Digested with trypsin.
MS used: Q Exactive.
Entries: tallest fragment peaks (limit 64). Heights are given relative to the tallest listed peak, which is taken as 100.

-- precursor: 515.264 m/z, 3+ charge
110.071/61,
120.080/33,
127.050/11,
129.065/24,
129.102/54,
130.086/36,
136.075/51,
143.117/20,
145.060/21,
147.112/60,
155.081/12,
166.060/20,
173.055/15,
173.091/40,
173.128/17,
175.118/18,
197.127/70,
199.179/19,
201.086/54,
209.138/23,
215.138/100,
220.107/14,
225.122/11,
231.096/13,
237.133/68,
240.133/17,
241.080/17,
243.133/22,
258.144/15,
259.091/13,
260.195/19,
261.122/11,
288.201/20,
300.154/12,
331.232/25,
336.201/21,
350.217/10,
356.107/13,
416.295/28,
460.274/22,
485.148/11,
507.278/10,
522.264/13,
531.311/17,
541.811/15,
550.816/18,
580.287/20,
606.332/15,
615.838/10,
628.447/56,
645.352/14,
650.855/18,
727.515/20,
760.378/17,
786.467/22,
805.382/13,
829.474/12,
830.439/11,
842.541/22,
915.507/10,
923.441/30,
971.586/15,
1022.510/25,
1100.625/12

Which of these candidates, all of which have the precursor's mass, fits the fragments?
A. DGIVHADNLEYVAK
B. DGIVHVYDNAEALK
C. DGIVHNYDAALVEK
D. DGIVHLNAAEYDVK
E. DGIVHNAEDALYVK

Choice B, DGIVHVYDNAEALK.

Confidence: 0.99
Peak assignments: y_1 = 147.112, y_2 = 260.195, y_3 = 331.232, y_4 = 460.274, y_5 = 531.311, y_6 = 645.352, y_7 = 760.378, y_8 = 923.441, y_9 = 1022.510, y_10++ = 580.287, b_2 = 173.055, b_5 = 522.264, y_1-H2O = 129.102, y_1-NH3 = 130.086, a_2 = 145.060, a_3 = 258.144, int(VHV) = 336.201, int(IVH) = 350.217, imm H = 110.071, imm Y = 136.075